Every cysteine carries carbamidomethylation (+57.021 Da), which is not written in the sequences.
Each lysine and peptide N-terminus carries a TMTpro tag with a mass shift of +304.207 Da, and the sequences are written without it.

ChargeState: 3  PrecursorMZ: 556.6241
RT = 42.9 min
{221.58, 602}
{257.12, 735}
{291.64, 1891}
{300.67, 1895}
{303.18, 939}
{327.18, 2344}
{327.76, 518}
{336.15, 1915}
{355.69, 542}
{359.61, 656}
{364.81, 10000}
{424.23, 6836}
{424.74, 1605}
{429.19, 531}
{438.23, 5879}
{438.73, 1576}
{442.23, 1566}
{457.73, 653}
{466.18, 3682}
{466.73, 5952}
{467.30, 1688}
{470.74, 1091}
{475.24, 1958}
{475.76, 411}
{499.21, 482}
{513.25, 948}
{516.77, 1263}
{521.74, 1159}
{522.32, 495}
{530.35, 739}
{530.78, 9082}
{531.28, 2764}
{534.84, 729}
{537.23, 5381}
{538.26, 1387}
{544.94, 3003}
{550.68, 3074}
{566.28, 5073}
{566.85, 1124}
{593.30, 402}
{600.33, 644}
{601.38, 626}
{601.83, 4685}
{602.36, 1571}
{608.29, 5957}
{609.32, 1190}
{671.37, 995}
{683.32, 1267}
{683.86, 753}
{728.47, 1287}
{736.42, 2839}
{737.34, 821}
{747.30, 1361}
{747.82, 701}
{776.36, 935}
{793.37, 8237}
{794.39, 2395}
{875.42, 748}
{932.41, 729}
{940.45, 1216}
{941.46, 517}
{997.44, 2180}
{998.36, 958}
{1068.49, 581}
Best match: HASAGFGQAAYQR - secure, 99%
Modified residues: only the fixed ones | Monoisotopic mass: 1666.8500 Da | Intensity explained: 75% | Bonds covered: 12 of 12 | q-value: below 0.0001 | Species: Streptomyces formicae | Residues whose order the peaks leave open: none
Annotated peaks: y2 303.18, y3 466.18, y4 537.23, y5 608.29, y6 736.42, y7 793.37, y8 940.45, y8(2+) 470.74, y9 997.44, y9(2+) 499.21, y10 1068.49, y10(2+) 534.84, b1 442.23, b1(2+) 221.58, b2 513.25, b2(2+) 257.12, b3 600.33, b3(2+) 300.67, b4 671.37, b4(2+) 336.15, b5 728.47, b5(2+) 364.81, b6 875.42, b6(2+) 438.23, b7 932.41, b7(2+) 466.73, b8(2+) 530.78, b9(2+) 566.28, b10(2+) 601.83, b11(2+) 683.32, b12(2+) 747.30, y7-NH3 776.36, b6-H2O(2+) 429.19, b7-H2O(2+) 457.73, b8-H2O(2+) 521.74, precursor-H2O(3+) 550.68, y4+i 538.26, y5+i 609.32, y6+i 737.34, y7+i 794.39, y8+i 941.46, y9+i 998.36

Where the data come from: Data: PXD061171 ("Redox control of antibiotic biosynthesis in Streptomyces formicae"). Sampled organism(s): Streptomyces formicae. The sample: material: whole-cell biomass; medium: SFM agar; time: 5 days growth. Protein digestion was performed with trypsin. Precursors were fragmented using CID; instrument: Orbitrap Eclipse. Low-resolution MS/MS; allow 0.5 m/z on fragment masses.